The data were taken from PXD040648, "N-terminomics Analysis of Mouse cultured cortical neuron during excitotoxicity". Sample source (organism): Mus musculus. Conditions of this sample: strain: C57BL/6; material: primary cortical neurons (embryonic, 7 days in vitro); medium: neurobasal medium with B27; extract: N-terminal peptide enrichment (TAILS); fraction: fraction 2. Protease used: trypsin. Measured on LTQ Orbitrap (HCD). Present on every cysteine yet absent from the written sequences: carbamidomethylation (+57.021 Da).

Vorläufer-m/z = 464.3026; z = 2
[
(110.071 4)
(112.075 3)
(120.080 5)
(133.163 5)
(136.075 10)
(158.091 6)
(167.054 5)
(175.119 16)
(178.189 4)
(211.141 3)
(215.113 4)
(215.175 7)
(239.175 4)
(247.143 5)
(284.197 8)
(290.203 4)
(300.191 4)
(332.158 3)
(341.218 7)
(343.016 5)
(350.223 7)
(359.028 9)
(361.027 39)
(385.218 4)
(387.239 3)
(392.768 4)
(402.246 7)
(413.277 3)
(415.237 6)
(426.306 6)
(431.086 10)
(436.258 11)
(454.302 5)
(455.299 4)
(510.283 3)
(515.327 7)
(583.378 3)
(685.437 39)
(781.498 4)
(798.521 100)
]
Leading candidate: (me2)-TLGILGLGR, likely, 75%; else (me2)-TLGIIGLGR, unlikely, 15%
Mass alone cannot separate the I and L versions.
Observed mass: 926.591 Da
Peaks accounted for (top candidate):
[
(110.071 4) ?
(112.075 3) ?
(120.080 5) ?
(133.163 5) ?
(136.075 10) ?
(158.091 6) y1-NH3
(167.054 5) ?
(175.119 16) y1
(178.189 4) ?
(211.141 3) ?
(215.113 4) y2-NH3
(215.175 7) a2
(239.175 4) ?
(247.143 5) ?
(284.197 8) int(LGI)
(290.203 4) ?
(300.191 4) b3
(332.158 3) ?
(341.218 7) int(GILG)
(343.016 5) ?
(350.223 7) ?
(359.028 9) ?
(361.027 39) ?
(385.218 4) y4-NH3
(387.239 3) ?
(392.768 4) ?
(402.246 7) y4
(413.277 3) b4
(415.237 6) ?
(426.306 6) ?
(431.086 10) ?
(436.258 11) ?
(454.302 5) ?
(455.299 4) p-H2O++
(510.283 3) ?
(515.327 7) y5
(583.378 3) b6
(685.437 39) y7
(781.498 4) y8-NH3
(798.521 100) y8
]